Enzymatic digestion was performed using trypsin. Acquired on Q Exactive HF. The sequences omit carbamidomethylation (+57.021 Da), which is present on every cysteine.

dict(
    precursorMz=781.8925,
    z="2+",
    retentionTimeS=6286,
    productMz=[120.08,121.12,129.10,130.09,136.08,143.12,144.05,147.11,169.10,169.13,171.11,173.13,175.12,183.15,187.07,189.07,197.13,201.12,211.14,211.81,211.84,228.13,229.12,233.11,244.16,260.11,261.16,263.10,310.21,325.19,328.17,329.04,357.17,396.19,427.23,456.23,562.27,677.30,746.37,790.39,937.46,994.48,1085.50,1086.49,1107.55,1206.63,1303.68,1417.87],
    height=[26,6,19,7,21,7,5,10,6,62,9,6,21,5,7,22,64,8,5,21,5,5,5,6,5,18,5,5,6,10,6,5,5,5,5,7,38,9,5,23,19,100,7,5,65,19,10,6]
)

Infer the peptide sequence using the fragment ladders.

Charge 2+ and m/z 781.8925 put the neutral mass of the precursor at 1561.770 Da.

For the y series, read from the C-terminus and start from water plus a proton (19.018):
y1 175.12: +156.10 = R
y? 562.27: +387.15 = an unresolved gap
y? 677.30: +115.03 = D
y? 790.39: +113.09 = L/I
y? 937.46: +147.07 = F
y? 994.48: +57.02 = G
y? 1107.55: +113.07 = L/I
y? 1206.63: +99.08 = V
y? 1303.68: +97.05 = P
Taking the last y ion from MH+ leaves 259.10 = a gap that fits C(+57.02) + V, or M + Q (order open)

The b ladder begins at 1.007 (a proton) and is read from the N-terminus:
b2 189.07: +188.06 = a gap that fits G + M, or S + T (order open)
b3 260.11: +71.04 = A
b5 456.23: +196.12 = a gap that fits P + V (order open)

These steps get as far as (188.06 Da)APVLGFLD(387.15 Da)R, leaving the gaps open. Any L could be I.

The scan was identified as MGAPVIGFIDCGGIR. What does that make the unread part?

MG weighs 188.062, for the gap of 188.06.
C(+57.02)GGI weighs 387.158, for the gap of 387.15.
Whole peptide: calculated 1561.775 Da, measured 1561.770.

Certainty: 99%
Assigned peaks: y9 at 994.48 | y10 at 1107.55 | int. PV at 197.13 | int. PV-CO at 169.13 | y5 at 562.27 | imm(F) at 120.08 | y7 at 790.39 | b2 at 189.07 | y1 at 175.12 | y11 at 1206.63 | y8 at 937.46 | b3 at 260.11 | int. GAPV at 325.19 | y12 at 1303.68 | int. IG at 171.11 | y6 at 677.30 | int. ID-CO at 201.12 | b5 at 456.23 | int. IG-CO at 143.12 | int. AP at 169.10 | int. PVI at 310.21 | int. FI at 261.16 | int. GGI at 228.13 | int. ID at 229.12